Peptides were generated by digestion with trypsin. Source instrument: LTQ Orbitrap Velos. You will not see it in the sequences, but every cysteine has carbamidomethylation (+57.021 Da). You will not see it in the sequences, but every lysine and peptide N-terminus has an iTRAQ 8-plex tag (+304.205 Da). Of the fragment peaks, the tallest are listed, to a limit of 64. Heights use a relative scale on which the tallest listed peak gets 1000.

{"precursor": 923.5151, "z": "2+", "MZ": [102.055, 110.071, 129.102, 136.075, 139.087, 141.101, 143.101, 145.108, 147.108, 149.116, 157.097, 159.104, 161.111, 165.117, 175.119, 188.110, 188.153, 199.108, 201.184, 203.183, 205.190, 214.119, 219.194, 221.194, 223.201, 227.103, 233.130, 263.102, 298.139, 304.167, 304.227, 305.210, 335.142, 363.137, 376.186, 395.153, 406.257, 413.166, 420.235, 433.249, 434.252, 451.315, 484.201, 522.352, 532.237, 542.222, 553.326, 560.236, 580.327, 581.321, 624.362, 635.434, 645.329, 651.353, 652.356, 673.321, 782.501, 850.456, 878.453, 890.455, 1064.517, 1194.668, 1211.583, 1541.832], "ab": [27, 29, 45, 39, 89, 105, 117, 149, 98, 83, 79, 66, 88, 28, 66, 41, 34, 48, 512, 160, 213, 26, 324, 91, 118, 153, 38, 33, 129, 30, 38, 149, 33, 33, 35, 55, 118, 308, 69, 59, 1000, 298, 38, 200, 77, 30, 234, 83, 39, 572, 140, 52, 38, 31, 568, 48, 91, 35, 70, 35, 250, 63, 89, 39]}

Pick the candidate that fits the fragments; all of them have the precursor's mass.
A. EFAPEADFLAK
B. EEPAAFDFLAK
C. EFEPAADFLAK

Option A.

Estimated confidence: 99%
Peak labels: 102.055 is Imm-E | 199.108 is internal-PE-CO | 227.103 is internal-PE | 263.102 is internal-DF | 298.139 is internal-APE | 305.210 is intact tag | 376.186 is internal-DFL | 406.257 is a1 | 413.166 is internal-PEAD | 434.252 is b1 | 451.315 is y1 | 522.352 is y2 | 553.326 is a2 | 581.321 is b2 | 624.362 is a3 | 635.434 is y3 | 652.356 is b3 | 782.501 is y4 | 850.456 is a5 | 878.453 is b5 | 1064.517 is b7 | 1194.668 is y8 | 1211.583 is b8